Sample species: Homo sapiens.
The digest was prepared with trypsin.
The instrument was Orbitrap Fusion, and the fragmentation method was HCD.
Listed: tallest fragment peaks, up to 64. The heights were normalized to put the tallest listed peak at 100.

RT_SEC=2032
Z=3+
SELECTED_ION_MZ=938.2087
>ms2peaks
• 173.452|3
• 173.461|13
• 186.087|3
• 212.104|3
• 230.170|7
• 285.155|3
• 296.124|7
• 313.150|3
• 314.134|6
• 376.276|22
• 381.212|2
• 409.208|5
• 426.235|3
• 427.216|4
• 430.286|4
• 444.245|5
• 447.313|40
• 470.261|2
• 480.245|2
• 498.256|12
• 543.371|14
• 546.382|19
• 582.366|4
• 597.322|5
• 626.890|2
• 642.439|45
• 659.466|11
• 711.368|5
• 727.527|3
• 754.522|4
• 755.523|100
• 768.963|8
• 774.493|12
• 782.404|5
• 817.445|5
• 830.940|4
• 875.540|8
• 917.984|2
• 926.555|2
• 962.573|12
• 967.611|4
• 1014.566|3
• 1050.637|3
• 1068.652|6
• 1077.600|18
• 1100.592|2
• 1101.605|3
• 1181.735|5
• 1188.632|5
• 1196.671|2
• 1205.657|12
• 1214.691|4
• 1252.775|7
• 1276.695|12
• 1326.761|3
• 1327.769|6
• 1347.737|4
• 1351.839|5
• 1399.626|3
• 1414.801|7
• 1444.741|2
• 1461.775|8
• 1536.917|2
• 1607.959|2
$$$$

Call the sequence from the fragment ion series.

For the precursor at m/z 938.2087 in charge state 3+, the neutral mass is 2811.604 Da.

Starting from water plus a proton (19.018), the y series reads from the C-terminus:
y1 376.276: +357.258 = K(+229.16)
y2 447.313: +71.037 = A
y3 546.382: +99.069 = V
y4 659.466: +113.084 = L/I
y5 774.493: +115.027 = D
y6 875.540: +101.047 = T
y7 962.573: +87.033 = S
y8 1077.600: +115.027 = D
y9 1205.657: +128.057 = Q
y10 1276.695: +71.038 = A
y11 1347.737: +71.042 = A
y12 1461.775: +114.038 = N
Last y ion to MH+: 1350.84 = an open gap

Reading from the N-terminal end, the b series starts at a proton (1.007):
b2 430.286: +429.279 = a gap that fits L/I + S, or T + V, after taking off the terminal +229.16 (order open)
b3 543.371: +113.085 = L/I
b4 642.439: +99.068 = V
b5 755.523: +113.084 = L/I
b7 967.611: +212.088 = a gap that fits D + P (order open)
b8 1068.652: +101.041 = T
b9 1181.735: +113.083 = L/I
b10 1252.775: +71.040 = A
b11 1351.839: +99.064 = V
b13 1536.917: +185.078 = a gap that fits A + N, or G + Q (order open)
b14 1607.959: +71.042 = A

These steps get as far as (429.279 Da)LVL(212.088 Da)TLAVNAAQDSTDLVAK[TMT6plex], leaving the gaps open. Mass does not tell L from I, so L stands for either.

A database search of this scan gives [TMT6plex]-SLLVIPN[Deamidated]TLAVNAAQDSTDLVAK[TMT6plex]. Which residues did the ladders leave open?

- [TMT6plex]-SL: calculated 429.279, observed 429.279
- PN[Deamidated]: calculated 212.080, observed 212.088
The peptide's calculated mass is 2811.600 Da.

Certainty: 95%
Fragment assignments:
* 186.087 = NA internal
* 230.170 = cleaved tag
* 285.155 = AVN internal
* 296.124 = PN[Deamidated]T-H2O internal
* 314.134 = PN[Deamidated]T internal
* 376.276 = y1
* 427.216 = IPN[Deamidated]T internal
* 430.286 = b2
* 447.313 = y2
* 498.256 = PN[Deamidated]TLA internal
* 543.371 = b3
* 546.382 = y3
* 597.322 = PN[Deamidated]TLAV internal
* 642.439 = b4
* 659.466 = y4
* 727.527 = a5
* 755.523 = b5
* 774.493 = y5
* 875.540 = y6
* 962.573 = y7
* 967.611 = b7
* 1050.637 = b8-H2O
* 1068.652 = b8
* 1077.600 = y8
* 1181.735 = b9
* 1188.632 = y9-NH3
* 1205.657 = y9
* 1252.775 = b10
* 1276.695 = y10
* 1347.737 = y11
* 1351.839 = b11
* 1444.741 = y12-NH3
* 1461.775 = y12
* 1536.917 = b13
* 1607.959 = b14